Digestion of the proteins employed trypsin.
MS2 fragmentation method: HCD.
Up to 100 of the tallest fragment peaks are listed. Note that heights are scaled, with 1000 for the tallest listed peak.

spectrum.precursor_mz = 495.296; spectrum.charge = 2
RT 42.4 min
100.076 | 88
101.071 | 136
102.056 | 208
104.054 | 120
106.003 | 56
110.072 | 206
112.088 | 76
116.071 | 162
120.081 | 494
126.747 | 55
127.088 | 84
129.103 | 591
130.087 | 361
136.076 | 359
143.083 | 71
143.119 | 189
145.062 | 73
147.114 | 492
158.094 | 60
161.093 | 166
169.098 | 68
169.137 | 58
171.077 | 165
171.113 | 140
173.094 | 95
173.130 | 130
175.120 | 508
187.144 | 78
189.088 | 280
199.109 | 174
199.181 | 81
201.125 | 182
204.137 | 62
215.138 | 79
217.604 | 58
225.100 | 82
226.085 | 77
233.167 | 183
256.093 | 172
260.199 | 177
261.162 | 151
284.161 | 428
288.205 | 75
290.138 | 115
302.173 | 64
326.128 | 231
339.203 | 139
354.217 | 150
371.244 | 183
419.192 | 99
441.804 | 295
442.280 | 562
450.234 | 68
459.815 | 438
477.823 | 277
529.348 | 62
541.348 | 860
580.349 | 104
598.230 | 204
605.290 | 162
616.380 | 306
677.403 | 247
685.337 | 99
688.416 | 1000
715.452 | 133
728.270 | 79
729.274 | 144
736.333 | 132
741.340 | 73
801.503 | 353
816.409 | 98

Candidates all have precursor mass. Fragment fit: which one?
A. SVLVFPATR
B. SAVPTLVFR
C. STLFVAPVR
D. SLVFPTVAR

Choice C (STLFVAPVR). The b and y ion matches total 1 for A, 1 for B, 8 for C and 2 for D.

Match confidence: 99%
Ion assignments: 112.09 -> immonium R-NH3, 120.08 -> immonium F, 158.09 -> y1-NH3, 161.09 -> a2, 171.08 -> b2-H2O, 175.12 -> y1, 189.09 -> b2, 284.16 -> b3-H2O, 302.17 -> b3, 354.22 -> y3-NH3, 371.24 -> y3, 442.28 -> y4, 541.35 -> y5, 688.42 -> y6, 801.50 -> y7